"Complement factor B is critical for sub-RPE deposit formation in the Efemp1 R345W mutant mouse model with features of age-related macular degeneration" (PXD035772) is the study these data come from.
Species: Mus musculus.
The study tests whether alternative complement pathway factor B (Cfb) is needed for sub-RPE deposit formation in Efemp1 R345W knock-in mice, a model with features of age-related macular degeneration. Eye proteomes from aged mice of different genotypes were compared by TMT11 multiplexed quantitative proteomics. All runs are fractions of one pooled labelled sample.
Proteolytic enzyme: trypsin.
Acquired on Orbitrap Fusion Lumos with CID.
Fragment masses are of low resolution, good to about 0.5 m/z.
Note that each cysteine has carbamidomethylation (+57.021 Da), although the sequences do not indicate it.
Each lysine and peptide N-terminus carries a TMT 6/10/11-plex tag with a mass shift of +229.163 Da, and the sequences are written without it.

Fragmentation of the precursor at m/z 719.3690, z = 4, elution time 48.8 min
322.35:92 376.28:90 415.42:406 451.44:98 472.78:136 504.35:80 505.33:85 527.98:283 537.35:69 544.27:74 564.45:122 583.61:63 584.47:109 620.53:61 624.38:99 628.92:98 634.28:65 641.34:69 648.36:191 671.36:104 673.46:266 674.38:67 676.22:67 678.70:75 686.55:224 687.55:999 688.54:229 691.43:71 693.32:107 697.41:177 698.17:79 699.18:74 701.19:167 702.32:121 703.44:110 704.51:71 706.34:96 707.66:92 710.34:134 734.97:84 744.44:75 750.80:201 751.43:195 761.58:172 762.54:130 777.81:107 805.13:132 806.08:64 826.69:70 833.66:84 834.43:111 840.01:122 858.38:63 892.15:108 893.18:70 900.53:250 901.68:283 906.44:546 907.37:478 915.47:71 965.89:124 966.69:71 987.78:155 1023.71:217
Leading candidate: NAEKPEEEDATEEDRPAEK [0.99]
Molecular formula: C112[13C]12H199N28[15N]3O46
Intensity explained: 32%
Bond coverage: 11 of 18
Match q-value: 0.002
Protein match: Visual system homeobox 2 (Vsx2, Q61412)
Protein positions: 333-351
Fragment matches: 376.28 (y1); 505.33 (y2); 673.46 (y4); 537.35 (y7^2); 687.55 (y10^2); 583.61 (y13^3); 987.78 (y15^2); 415.42 (b2); 544.27 (b3); 451.44 (b4^2); 564.45 (b6^2); 628.92 (b7^2); 1023.71 (b14^2); 901.68 (b4 or b12^2); 674.38 (y4+i)